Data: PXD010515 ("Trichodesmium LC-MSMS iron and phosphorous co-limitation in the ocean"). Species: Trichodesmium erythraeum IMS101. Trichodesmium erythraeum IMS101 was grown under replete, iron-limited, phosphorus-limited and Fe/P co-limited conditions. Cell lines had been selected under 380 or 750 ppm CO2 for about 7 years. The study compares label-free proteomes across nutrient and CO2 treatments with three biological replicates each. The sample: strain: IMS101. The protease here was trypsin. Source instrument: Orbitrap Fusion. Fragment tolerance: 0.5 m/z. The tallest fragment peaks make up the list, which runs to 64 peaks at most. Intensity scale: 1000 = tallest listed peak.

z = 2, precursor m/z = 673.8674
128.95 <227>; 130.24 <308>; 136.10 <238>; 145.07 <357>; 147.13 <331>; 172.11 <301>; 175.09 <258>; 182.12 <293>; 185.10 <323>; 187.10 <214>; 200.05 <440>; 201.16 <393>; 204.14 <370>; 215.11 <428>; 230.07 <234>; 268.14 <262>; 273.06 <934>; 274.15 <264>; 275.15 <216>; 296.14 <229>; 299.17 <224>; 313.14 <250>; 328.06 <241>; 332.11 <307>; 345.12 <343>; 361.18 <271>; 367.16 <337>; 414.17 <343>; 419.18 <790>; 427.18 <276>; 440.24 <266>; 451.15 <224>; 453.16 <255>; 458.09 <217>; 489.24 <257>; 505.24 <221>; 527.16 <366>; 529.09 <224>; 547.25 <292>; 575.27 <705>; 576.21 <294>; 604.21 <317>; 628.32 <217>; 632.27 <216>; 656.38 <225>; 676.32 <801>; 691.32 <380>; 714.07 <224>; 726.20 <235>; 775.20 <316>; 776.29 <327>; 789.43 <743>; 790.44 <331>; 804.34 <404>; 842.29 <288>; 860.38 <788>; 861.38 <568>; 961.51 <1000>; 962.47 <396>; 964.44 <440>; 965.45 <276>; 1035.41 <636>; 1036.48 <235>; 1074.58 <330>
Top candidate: SGQLTALTGVSGAGK - 0.99
PTMs: none | Theoretical neutral mass: 1345.7201 Da | Share of listed intensity explained: 39% | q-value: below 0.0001 | Taxon: Trichodesmium erythraeum | Observed mass: 1345.720 Da | Order not fixed by the main ion series: S1-G2, G9-V10
Peak annotations: y11 (961.51), b3 (273.06), y8 (676.32), y5 (419.18), y10 (860.38), y9 (789.43), y7 (575.27), y11 13C (962.47), y2 (204.14), b2 (145.07), y1 (147.13), y9 13C (790.44), y12 (1074.58), y4 (332.11), y7 13C (576.21), y3 (275.15), y2-NH3 (187.10)